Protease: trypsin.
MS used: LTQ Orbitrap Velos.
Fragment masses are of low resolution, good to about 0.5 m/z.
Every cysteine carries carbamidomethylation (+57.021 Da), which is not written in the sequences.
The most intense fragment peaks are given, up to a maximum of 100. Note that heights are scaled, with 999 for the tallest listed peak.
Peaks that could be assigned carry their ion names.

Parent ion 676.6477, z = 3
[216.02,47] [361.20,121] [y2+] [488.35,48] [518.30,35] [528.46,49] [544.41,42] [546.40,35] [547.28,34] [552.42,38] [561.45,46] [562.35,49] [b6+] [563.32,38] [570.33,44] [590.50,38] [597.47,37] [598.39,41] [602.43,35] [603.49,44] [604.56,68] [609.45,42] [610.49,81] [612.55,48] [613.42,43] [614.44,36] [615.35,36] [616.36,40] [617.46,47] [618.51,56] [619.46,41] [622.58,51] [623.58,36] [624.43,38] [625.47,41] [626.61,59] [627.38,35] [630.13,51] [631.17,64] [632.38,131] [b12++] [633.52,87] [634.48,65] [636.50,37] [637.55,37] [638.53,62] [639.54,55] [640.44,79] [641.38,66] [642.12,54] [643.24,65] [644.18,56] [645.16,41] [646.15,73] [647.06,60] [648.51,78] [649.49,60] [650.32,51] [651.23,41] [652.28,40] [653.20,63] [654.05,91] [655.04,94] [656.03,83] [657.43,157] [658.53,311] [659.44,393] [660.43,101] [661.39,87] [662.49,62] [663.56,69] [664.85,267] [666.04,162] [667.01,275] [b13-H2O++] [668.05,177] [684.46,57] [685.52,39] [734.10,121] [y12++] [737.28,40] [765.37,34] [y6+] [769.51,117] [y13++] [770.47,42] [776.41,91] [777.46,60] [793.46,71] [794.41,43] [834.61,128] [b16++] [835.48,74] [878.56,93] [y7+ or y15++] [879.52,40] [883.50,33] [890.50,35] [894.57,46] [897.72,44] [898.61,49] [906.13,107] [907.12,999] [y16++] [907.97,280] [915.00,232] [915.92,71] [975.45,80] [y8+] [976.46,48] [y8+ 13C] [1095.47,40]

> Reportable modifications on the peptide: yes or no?
No modification to report.

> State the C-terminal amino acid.
Residue: arginine (R).

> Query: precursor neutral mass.
It is 2026.921 Da, since (m/z − 1.00728) × 3 gives that value.

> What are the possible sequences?
1) SQGSMAVTYKPLSDSDWR | very high

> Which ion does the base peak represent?
Ion: y16++. m/z: 907.12. Corresponds to the last 16 residues (GSMAVTYKPLSDSDWR), charge 2+.

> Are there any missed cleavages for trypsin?
No, none.

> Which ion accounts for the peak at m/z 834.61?
The ion at m/z 834.61 is b16++, corresponding to the first 16 residues (SQGSMAVTYKPLSDSD), charge 2+.